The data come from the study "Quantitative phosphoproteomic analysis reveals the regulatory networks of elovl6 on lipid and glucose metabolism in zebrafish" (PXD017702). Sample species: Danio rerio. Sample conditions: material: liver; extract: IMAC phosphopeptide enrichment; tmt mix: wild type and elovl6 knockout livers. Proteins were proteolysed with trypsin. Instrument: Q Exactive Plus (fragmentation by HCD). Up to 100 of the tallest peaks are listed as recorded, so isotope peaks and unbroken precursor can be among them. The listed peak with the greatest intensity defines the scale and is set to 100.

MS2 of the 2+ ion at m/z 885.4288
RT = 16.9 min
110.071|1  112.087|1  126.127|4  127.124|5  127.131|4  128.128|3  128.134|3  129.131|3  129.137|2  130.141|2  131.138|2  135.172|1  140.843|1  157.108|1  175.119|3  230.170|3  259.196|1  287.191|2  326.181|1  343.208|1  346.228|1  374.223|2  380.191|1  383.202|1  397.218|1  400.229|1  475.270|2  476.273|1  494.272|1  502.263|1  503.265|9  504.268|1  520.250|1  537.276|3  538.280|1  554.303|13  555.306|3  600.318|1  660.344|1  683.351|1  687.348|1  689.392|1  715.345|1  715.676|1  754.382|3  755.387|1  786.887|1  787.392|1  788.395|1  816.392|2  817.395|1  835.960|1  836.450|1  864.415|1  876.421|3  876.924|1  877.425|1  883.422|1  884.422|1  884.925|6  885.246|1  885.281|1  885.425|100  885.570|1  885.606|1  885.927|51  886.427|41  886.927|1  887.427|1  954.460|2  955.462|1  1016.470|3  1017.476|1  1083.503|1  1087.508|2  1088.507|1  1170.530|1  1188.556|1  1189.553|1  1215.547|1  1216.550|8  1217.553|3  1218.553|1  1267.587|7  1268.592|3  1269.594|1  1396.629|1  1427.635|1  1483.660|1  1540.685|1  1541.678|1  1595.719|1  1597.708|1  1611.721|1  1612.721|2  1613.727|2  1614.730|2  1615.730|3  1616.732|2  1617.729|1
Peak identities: 175.119 y1; 343.208 y3; 400.229 y4; 554.303 y6; 683.351 y7; 754.382 y8; 883.422 y9; 954.460 y10; 1083.503 y11; 1170.530 y12; 1267.587 y13; 1396.629 y14; 1483.660 y15; 287.191 b1; 374.223 b2; 503.265 b3; 600.318 b4; 687.348 b5; 816.392 b6; 1016.470 b8; 1087.508 b9; 1216.550 b10; 1427.635 b13; 157.108 y1-H2O; 326.181 y3-NH3; 383.202 y4-NH3; 537.276 y6-NH3; 259.196 a1; 346.228 a2; 475.270 a3; 788.395 a6; 1188.556 a10; 876.421 precursor-H2O++; 885.425 precursor++; 380.191 internal-PGGPA; 112.087 Imm-R-NH3; 230.170 whole tag; 126.127 tag reporter; 127.124 tag reporter; 127.131 tag reporter; 128.128 tag reporter; 128.134 tag reporter; 129.131 tag reporter; 129.137 tag reporter; 130.141 tag reporter; 131.138 tag reporter; 476.273 a3 M+1; 504.268 b3 M+1; 538.280 y6-NH3 M+1; 555.306 y6 M+1; 755.387 y8 M+1; 817.395 b6 M+1; 876.924 precursor-H2O++ M+1; 877.425 precursor-H2O++ M+2; 884.422 y9 M+1; 885.927 precursor++ M+1; 886.427 precursor++ M+2; 886.927 precursor++ M+3; 955.462 y10 M+1; 1017.476 b8 M+1; 1088.507 b9 M+1; 1189.553 a10 M+1; 1217.553 b10 M+1; 1218.553 b10 M+2; 1268.592 y13 M+1; 1269.594 y13 M+2
Suggested sequence: [TMT6plex]-GSEPSEAEAEPGGPAR
Chance of being right: 99%
PTMs: a TMT 6/10/11-plex tag on the N-terminus | Formula: C70[13C]4H117N20[15N]O29 | Calculated mass: 1768.8431 Da | Source protein: G1 to S phase transition 1 (gspt1l, Q7T358) | Protein's organism: Danio rerio | Neutral mass: 1768.843 Da